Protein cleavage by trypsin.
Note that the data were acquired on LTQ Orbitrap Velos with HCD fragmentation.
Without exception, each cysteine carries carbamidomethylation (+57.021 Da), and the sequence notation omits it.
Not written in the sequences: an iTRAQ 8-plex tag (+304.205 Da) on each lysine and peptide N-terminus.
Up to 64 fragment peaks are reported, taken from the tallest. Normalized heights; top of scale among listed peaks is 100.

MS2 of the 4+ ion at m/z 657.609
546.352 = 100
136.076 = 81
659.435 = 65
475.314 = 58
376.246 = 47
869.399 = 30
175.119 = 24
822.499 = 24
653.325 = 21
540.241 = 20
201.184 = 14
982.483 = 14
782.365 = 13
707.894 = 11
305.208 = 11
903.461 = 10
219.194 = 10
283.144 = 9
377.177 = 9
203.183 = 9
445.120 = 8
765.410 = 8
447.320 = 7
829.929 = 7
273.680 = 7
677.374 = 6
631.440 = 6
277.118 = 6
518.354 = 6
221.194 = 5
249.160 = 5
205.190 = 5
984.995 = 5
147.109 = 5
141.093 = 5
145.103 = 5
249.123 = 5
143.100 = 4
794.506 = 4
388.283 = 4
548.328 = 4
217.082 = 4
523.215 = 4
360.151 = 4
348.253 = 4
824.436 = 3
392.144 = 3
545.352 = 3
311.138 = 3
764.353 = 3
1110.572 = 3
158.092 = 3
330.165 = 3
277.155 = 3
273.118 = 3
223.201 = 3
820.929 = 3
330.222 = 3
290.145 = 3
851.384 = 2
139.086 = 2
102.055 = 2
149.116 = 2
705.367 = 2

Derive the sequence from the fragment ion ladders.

In neutral form, the 4+ precursor at m/z 657.609 has a mass of 2626.407 Da.

y series, reading in from the C-terminus, initial value water plus a proton (19.018):
y1 175.119: +156.101 = R
y2 290.145: +115.026 = D
y3 377.177: +87.032 = S
y4 540.241: +163.064 = Y
y5 653.325: +113.084 = L/I
y6 782.365: +129.040 = E
y7 869.399: +87.034 = S
y8 982.483: +113.084 = L/I
End of the y ladder to MH+: 1644.93 = an unresolved gap

The b series is read from the N-terminus and starts from a proton (1.007):
b1 376.246: +375.239 = A with the terminal +304.21
b2 475.314: +99.068 = V
b3 546.352: +71.038 = A
b4 659.435: +113.083 = L/I
b5 822.499: +163.064 = Y

Across the two ladders, b 822.499 to the complement of y 982.483: 823.44 = an unresolved gap

Partial sequence: AVALY<823.44>LSELYSDR. Each L may be isoleucine.

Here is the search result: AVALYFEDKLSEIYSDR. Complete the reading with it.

FEDK[iTRAQ8plex] accounts for the 823.44 gap (calc. 823.438).
Calculated mass 2626.410 Da; observed 2626.407 Da.

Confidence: 0.99
Fragment matches: 175.119 y1, 290.145 y2, 377.177 y3, 540.241 y4, 653.325 y5, 782.365 y6, 869.399 y7, 982.483 y8, 707.894 y9^2, 765.410 y10^2, 829.929 y11^2, 903.461 y12^2, 984.995 y13^2, 376.246 b1, 475.314 b2, 546.352 b3, 659.435 b4, 822.499 b5, 158.092 y1-NH3, 273.118 y2-NH3, 360.151 y3-NH3, 523.215 y4-NH3, 764.353 y6-H2O, 851.384 y7-H2O, 820.929 y11-H2O^2, 348.253 a1, 447.320 a2, 518.354 a3, 631.440 a4, 794.506 a5, 217.082 int. SE, 249.123 int. FE-CO, 249.160 int. LY-CO, 277.118 int. FE, 277.155 int. LY, 283.144 int. YF-CO, 311.138 int. YF, 330.165 int. LSE, 392.144 int. FED, 548.328 int. DK, 677.374 int. EDK, 824.436 int. FEDK, 102.055 immonium E, 136.076 immonium Y, 305.208 whole tag